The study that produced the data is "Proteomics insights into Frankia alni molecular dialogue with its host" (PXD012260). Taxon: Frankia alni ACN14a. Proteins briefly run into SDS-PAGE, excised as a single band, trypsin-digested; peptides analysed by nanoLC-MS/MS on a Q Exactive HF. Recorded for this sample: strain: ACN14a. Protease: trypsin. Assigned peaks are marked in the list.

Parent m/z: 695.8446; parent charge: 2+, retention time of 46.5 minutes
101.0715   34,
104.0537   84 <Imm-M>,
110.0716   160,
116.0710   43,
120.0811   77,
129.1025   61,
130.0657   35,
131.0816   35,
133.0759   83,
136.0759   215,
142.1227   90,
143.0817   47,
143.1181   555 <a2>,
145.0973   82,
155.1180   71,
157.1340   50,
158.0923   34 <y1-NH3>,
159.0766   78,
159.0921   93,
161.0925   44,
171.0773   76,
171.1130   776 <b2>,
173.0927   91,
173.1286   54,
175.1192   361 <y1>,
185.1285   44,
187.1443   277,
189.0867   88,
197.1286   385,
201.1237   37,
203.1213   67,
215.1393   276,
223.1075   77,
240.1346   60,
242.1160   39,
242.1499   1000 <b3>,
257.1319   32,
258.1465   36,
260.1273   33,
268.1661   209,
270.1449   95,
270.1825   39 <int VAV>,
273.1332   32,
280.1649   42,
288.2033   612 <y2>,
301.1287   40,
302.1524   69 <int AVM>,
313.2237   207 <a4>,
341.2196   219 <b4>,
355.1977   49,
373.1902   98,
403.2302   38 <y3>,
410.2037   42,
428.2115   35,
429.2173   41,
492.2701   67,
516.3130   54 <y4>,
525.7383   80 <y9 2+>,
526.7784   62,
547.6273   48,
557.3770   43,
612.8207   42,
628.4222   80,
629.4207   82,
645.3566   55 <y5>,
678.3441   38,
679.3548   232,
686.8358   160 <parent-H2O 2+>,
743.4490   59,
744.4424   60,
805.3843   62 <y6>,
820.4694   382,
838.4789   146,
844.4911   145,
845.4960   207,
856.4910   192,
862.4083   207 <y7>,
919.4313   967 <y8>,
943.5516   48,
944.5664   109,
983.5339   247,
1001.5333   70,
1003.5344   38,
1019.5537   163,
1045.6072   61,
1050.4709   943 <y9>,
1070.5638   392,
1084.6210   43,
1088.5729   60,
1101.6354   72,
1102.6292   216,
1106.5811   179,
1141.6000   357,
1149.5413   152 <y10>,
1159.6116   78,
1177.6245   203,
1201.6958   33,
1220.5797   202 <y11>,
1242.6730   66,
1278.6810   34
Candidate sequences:
* AVAVMGGC(+57.02)ELDLR	99%
Molecular formula: C57H99N17O19S2; Calculated monoisotopic mass: 1389.6745 Da; Bonds covered: 11 of 12; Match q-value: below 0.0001; Organism: Frankia alni; Observed mass: 1389.675 Da